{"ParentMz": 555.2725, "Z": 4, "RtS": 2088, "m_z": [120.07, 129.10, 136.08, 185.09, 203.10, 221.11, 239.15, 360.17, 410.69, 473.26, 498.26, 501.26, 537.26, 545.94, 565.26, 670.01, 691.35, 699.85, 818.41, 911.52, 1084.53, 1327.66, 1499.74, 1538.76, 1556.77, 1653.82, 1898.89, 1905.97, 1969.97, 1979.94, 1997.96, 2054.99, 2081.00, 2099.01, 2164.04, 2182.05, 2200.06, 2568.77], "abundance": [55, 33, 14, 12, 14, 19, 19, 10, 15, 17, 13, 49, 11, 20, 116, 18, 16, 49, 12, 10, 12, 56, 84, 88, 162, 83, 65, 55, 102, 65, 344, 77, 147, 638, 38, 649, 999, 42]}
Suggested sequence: RM(ox)FGGPGTASRPSSSRSYVTT
Probability correct: 0.90
Other contenders: none
PTMs: oxidation on M2 | Monoisotopic mass: 2217.0597 Da | Error: +0.6 ppm | Share of listed intensity explained: 53% | Backbone bonds with an ion: 9 of 20 | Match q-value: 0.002 | Protein: Vimentin (VIM, P08670) | Protein positions: 13-33 | Species: Homo sapiens
Marked peaks:
* 120.07 = y1
* 136.08 = Imm-Y
* 185.09 = internal-PS
* 203.10 = y2-H2O
* 221.11 = y2
* 360.17 = b7++
* 410.69 = b8++
* 501.26 = b5-CH4SO
* 537.26 = a5
* 565.26 = b5
* 691.35 = y13-NH3++
* 699.85 = y13++
* 818.41 = y16-H2O++
* 1084.53 = y10
* 1327.66 = y12
* 1499.74 = y14
* 1538.76 = y15-H2O
* 1556.77 = y15
* 1653.82 = y16
* 1898.89 = b18
* 1969.97 = a19
* 1979.94 = b19-H2O
* 1997.96 = b19
* 2081.00 = b20-H2O
* 2099.01 = b20

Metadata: Organism(s): Homo sapiens. The sample: run type: fraction series; strain: SK-N-MC expressing HLA-A*02:01; material: cells; health: Ewing sarcoma; treatment: untreated; extract: HLA class I peptides (bb7.2 immunoprecipitation); fraction: 6. The peptides were measured without protease digestion. Spectrometer: Orbitrap Fusion.